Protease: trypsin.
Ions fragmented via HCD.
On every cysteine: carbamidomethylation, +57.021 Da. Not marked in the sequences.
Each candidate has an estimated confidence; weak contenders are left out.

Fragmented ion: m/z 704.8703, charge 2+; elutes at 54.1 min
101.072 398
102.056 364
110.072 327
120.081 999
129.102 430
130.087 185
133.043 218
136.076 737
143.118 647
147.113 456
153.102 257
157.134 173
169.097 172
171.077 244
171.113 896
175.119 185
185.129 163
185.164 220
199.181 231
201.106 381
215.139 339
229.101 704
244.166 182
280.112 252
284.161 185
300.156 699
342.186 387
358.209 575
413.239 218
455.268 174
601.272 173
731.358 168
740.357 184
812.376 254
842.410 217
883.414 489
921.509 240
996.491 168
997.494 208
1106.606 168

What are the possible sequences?
1. GLELIASENFTSK [0.99]

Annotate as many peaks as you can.
imm(F) 120.081
b2 171.113
b3 300.156
a2 143.118
y8 883.414
y1 147.113
y1-H2O 129.102
imm(E) 102.056
b2-H2O 153.102
y7 812.376
b4 413.239
y9 M+1 997.494
y1-NH3 130.087
y9 996.491

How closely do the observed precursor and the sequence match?
The mass error is +1.1 ppm, as the calculated m/z is 704.8696.

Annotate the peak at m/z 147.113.
The identity of the m/z 147.113 peak is y1: the last residue (K), charge 1+.

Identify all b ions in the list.
b2, b3 and b4.

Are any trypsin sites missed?
Zero.